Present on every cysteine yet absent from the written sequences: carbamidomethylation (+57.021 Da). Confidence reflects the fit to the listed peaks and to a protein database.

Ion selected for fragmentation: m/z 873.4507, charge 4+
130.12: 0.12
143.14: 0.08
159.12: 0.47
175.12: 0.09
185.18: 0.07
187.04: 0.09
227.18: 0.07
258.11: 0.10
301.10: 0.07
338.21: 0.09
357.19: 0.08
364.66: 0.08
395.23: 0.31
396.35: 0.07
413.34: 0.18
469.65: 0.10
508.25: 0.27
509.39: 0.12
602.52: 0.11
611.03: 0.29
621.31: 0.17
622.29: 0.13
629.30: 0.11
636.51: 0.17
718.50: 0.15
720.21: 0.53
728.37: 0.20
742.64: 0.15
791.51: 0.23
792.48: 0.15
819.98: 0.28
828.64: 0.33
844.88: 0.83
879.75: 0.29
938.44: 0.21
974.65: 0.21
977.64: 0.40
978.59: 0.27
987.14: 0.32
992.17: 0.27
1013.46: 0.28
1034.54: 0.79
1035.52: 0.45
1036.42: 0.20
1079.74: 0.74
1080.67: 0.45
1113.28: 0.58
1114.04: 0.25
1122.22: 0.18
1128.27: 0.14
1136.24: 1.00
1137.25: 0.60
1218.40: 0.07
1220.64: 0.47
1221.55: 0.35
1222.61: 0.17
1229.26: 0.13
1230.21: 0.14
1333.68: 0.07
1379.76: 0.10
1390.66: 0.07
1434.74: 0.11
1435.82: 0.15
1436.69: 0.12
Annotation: Imm-W (159.12); y1 (175.12); a2 (258.11); y2 (338.21); a3 (357.19); b6^2+ (364.66); y3 (395.23); b7^2+ (413.34); b8^2+ (469.65); y4 (508.25); y4 iso1 (509.39); y11^2+ (611.03); y5 (621.31); b5 (629.30); b11^2+ (636.51); b19^3+ (720.21); b6 (728.37); y7 (791.51); y7 iso1 (792.48); b15^2+ (879.75); b8 (938.44); y9 (977.64); y9 iso1 (978.59); b17^2+ (987.14); y10 (1034.54); b19^2+ (1079.74); b20^2+ (1136.24); y11 (1220.64); y11 iso1 (1221.55); b21^2+ (1229.26); y13 (1390.66); b12 (1434.74); b26^2+ (1435.82)
Proposed peptide: ERVEDVPIPVHYPPESQQGLWGGEGLILGYR
Match probability: 0.99
Modifications: none
Precursor mass error: +1.6 ppm
Bond coverage: 19 of 30
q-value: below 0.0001
Protein: Large ribosomal subunit protein bL28m (Mrpl28, Q9D1B9)
Position in protein: 60-90
Taxon: Mus musculus

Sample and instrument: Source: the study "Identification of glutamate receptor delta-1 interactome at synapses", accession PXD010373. The sample material stems from Mus musculus. The study maps proteins that bind the glutamate receptor delta-1 (GluD1) at developing synapses, to explain how it organises inhibitory synapses. GluD1 was immunoprecipitated from synaptic membrane fractions of postnatal day 15 mouse brains in three independent replicates, each compared with a control pull-down using total rabbit IgG. Sample conditions: strain: Swiss; material: brain synaptic membrane fraction; time: postnatal day 15; extract: immunoprecipitation, on-bead tryptic digest. Digestion protease: trypsin. Run on Orbitrap Fusion Lumos, fragmented with HCD. Expect fragment mass errors of up to 0.5 m/z.